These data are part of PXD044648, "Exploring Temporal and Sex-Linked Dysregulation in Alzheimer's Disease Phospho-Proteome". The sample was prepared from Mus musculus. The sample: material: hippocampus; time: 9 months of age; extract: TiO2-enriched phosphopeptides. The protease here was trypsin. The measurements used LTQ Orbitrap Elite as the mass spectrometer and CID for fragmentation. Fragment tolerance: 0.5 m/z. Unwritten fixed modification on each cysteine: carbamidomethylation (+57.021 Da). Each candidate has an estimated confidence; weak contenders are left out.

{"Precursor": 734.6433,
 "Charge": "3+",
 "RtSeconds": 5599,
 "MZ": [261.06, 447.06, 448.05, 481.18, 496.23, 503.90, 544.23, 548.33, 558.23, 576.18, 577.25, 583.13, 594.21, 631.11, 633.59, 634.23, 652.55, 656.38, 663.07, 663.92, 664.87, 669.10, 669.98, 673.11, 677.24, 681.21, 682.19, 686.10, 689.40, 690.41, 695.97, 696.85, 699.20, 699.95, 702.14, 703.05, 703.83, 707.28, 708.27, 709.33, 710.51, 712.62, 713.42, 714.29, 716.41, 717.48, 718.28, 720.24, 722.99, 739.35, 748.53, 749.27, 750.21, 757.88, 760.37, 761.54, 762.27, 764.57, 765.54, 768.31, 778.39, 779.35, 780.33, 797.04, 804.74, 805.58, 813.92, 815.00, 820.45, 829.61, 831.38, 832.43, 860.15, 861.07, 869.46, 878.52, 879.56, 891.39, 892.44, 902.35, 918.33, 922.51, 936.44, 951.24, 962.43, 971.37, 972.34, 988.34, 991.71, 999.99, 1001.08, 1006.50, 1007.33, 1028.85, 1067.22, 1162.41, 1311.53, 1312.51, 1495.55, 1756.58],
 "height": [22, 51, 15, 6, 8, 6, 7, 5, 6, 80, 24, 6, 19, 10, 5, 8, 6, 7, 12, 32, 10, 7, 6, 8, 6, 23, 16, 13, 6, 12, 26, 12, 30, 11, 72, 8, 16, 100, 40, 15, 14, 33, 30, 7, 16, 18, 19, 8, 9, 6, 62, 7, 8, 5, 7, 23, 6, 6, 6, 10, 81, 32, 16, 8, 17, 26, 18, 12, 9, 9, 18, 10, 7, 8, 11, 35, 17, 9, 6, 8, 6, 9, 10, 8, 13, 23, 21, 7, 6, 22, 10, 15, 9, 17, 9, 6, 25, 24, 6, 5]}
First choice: S(+79.97)PESLSSPAMEDLAMEWGGK
Reliability: 0.65
Lower-ranked matches: SPES(+79.97)LSSPAMEDLAMEWGGK, 0.35
The doubt is over which residue is modified.
Source protein: Microtubule-associated protein 1A (Map1a, Q9QYR6) | Position in protein: 1310-1329 | Protein's organism: Mus musculus | Precursor neutral mass: 2200.908 Da
Peak labels under the best match:
- 261.06: y_3
- 447.06: y_4
- 448.05: y_4 M+1
- 481.18: b_4
- 496.23: b_5-H3PO4
- 503.90: y_9²⁺
- 558.23: y_5-H2O
- 576.18: y_5
- 577.25: y_5 M+1
- 583.13: b_6-H3PO4
- 594.21: b_5
- 656.38: b_12²⁺
- 663.92: b_13-H3PO4²⁺
- 681.21: b_6
- 689.40: y_6-H2O
- 699.20: b_14-H3PO4²⁺
- 702.14: precursor-H3PO4³⁺
- 703.83: b_13-H2O²⁺
- 707.28: y_6
- 708.27: y_6 M+1
- 712.62: b_13²⁺
- 718.28: y_13²⁺
- 739.35: b_14-H2O²⁺
- 748.53: b_14²⁺
- 750.21: b_7-H2O
- 760.37: y_7-H2O
- 761.54: y_14²⁺
- 768.31: b_7
- 778.39: y_7
- 779.35: y_7 M+1
- 804.74: y_15²⁺ or b_15-H2O²⁺
- 813.92: b_15²⁺
- 829.61: b_16-H3PO4²⁺
- 869.46: b_16-H2O²⁺
- 878.52: b_16²⁺
- 891.39: y_8
- 892.44: y_8 M+1
- 918.33: b_9-H2O
- 922.51: b_17-H3PO4²⁺
- 936.44: b_9
- 951.24: b_18-H3PO4²⁺
- 962.43: b_17-H2O²⁺
- 971.37: b_17²⁺
- 988.34: y_9-H2O
- 999.99: b_18²⁺
- 1006.50: y_9
- 1007.33: y_9 M+1
- 1028.85: b_19²⁺
- 1067.22: b_10
- 1311.53: b_12
- 1312.51: b_12 M+1
- 1495.55: b_14